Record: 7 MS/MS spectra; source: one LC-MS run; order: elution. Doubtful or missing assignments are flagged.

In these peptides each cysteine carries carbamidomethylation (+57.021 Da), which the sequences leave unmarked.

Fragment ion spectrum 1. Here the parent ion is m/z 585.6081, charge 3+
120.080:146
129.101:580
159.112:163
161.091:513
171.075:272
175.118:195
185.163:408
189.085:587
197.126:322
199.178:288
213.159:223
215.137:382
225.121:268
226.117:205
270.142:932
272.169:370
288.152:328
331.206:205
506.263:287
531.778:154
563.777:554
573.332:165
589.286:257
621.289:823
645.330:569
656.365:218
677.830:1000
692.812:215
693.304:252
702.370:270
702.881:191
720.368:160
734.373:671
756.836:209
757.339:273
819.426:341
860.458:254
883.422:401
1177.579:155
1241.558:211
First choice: ELGADDYMSKPFEPR
Reliability: 0.90
PTMs: none
Formula: C77H115N19O26S
Cleavages seen: 6 of 14
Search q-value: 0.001
Peak identities:
y5 645.330
a2 215.137
y2 272.169
y13++ isotope 757.339
b2-H2O 225.121
y7 860.458
y11++ 692.812
y13++ 756.836
y1 175.118
imm(F) 120.080

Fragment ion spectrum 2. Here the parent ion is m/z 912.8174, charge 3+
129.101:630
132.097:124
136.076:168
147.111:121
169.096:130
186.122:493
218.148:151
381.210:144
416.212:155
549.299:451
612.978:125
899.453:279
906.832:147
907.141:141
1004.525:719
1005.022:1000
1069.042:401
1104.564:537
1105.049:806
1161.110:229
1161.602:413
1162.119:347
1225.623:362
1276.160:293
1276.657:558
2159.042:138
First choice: GKTELAEPIAIRPTSETVMYPAYAK
Reliability: 0.90
PTMs: none
Formula: C123H198N30O38S
Cleavages seen: 11 of 24
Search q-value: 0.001
Peak identities:
y18++ isotope 1005.022
y18++ 1004.525
y1-H2O 129.101
y23++ isotope 1276.657
y20++ 1104.564
b2 186.122
y5 549.299
y21++ isotope 1161.602
y19++ 1069.042
y22++ 1225.623
y23++ 1276.160
y16++ 899.453
y21++ 1161.110
imm(Y) 136.076
b4 416.212
y2 218.148
y3 381.210
prec-NH3+++ 907.141
b2-NH3 169.096
y1 147.111

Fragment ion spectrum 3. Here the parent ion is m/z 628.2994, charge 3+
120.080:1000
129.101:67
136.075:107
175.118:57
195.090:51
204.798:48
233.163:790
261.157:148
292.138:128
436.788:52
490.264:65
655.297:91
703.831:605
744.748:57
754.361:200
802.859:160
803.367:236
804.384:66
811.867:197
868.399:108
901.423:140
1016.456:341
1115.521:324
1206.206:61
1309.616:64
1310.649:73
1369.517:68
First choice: FIDTPGHVDFTYEVSR
Reliability: 0.90
PTMs: none
Formula: C86H123N21O27
Cleavages seen: 10 of 15
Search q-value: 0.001
Peak identities:
imm(F) 120.080
a2 233.163
y12++ 703.831
y8 1016.456
y9 1115.521
y14-NH3++ 803.367
y6 754.361
y14++ 811.867
y14-H2O++ 802.859
b2 261.157
y7 901.423
internal PGH 292.138
y15++ 868.399
imm(Y) 136.075
y11++ 655.297
y4 490.264
y11 1309.616
y1 175.118

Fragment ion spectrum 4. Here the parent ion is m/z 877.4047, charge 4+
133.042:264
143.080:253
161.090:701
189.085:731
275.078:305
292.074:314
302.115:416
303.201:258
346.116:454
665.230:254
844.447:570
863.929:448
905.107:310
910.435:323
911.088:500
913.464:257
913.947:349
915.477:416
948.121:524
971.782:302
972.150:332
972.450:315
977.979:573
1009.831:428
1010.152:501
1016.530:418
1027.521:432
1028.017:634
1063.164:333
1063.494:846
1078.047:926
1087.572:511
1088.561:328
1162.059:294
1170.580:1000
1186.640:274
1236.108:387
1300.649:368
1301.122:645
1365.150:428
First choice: no confident match

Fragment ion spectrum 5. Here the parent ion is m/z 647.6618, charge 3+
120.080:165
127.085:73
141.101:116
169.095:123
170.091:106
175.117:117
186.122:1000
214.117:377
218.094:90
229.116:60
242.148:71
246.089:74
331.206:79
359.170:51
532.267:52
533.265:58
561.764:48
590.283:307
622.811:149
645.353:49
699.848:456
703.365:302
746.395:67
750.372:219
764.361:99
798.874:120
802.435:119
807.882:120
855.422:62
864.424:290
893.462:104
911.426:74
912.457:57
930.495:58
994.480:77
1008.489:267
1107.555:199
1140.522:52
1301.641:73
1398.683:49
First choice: NVIDTPGHVDFTIEVER
Reliability: 0.99
PTMs: none
Formula: C85H133N23O29
Cleavages seen: 13 of 16
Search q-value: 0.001
Peak identities:
a2 186.122
y12++ 699.848
b2 214.117
y15++ 864.424
y8 1008.489
y13++ 750.372
y9 1107.555
imm(F) 120.080
y10++ 622.811
y14-H2O++ 798.874
y14++ 807.882
y1 175.117
y7 893.462
y11 1301.641
y6 746.395
y15-H2O++ 855.422
internal ID 229.116
y4 532.267
y12 1398.683
y5 645.353

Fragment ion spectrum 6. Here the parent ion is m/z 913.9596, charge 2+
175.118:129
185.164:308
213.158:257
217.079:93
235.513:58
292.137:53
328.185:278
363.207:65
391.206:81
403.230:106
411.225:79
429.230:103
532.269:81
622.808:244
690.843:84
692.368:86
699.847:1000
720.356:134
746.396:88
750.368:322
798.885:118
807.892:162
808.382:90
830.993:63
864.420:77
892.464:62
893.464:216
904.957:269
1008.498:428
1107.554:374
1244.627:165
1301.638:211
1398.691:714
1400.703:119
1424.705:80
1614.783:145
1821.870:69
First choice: VIDTPGHVDFTIEVER
Reliability: 0.90
PTMs: none
Formula: C81H127N21O27
Cleavages seen: 13 of 15
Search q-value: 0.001
Peak identities:
y12++ 699.847
y12 1398.691
y8 1008.498
y9 1107.554
y13++ 750.368
a2 185.164
b3 328.185
prec-H2O++ 904.957
b2 213.158
y10++ 622.808
y7 893.464
y11 1301.638
y10 1244.627
y14++ 807.892
y14 1614.783
b7 720.356
y1 175.118
y14-H2O++ 798.885
y3 403.230
b4 429.230
internal DT 217.079
y6 746.396
a7 692.368
y12-H2O++ 690.843
y4 532.269
internal PGHV 391.206
b13 1424.705
b4-H2O 411.225
y15++ 864.420
internal PGH 292.137

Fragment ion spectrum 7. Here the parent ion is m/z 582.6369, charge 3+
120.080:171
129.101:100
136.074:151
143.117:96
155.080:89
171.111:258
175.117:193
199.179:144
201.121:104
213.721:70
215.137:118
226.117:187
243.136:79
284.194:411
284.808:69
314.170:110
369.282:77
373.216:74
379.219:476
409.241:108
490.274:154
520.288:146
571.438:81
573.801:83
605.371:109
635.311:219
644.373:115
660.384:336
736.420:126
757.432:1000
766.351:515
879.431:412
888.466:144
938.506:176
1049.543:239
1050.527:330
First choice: ELAIAETEMPGLMAIR selected as M+1
Reliability: 0.90
PTMs: none
Formula: C75H129N19O24S2
Cleavages seen: 7 of 15
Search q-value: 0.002
Peak identities:
y7 757.432
y7++ 379.219
y6 660.384
y1 175.117
y4 490.274
y8 888.466
a2 215.137
b3 314.170
b4-H2O 409.241
b2 243.136

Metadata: The proteins were cleaved with trypsin. Recorded with HCD fragmentation (instrument: Orbitrap Exploris 480).